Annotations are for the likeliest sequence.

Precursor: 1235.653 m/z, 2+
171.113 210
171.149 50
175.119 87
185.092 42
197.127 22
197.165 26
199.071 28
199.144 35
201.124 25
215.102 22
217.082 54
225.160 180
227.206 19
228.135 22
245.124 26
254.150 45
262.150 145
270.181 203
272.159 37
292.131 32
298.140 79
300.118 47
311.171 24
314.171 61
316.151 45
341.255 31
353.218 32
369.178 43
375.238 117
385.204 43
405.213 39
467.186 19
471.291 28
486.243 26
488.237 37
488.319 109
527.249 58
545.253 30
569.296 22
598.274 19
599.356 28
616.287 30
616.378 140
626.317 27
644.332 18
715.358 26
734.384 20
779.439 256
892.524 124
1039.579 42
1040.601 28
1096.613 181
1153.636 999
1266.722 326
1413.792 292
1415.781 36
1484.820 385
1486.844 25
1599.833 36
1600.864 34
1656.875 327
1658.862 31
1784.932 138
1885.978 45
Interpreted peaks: b2 171.113, int VV-28 171.149, y1 175.119, int DT-18 199.071, int VV 199.144, int LS 201.124, int VD 215.102, int DT 217.082, int IGG 228.135, y2-17 245.124, y2 262.150, b3 270.181, int YQ 292.131, int VDT-18 298.140, int VVD 314.171, int VDT 316.151, y3 375.238, int AVVD 385.204, int LYQ 405.213, y4-17 471.291, y4 488.319, y5-17 599.356, y5 616.378, y6 779.439, y7 892.524, y9 1096.613, y10 1153.636, y11 1266.722, y12 1413.792, y13 1484.820, y15 1656.875, y17 1784.932, y18 1885.978
Best match: VAVVDTTGAGDAFIGGFLYQLLSR
How sure: confident
Intensity explained: 81%
Bond coverage: 17 of 23
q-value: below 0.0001
Source protein: PfkB carbohydrate kinase family protein (BG04_3460, A0A0B6AK37)
Location: 248-271
Species: Priestia megaterium
Measured neutral mass: 2469.291 Da

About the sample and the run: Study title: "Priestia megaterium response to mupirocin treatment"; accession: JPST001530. Derived from Priestia megaterium NBRC 15308 = ATCC 14581. Experimental condition: strain: NBRC 15308 (ATCC 14581). The digesting enzyme was trypsin. The measurements were made on Q Exactive.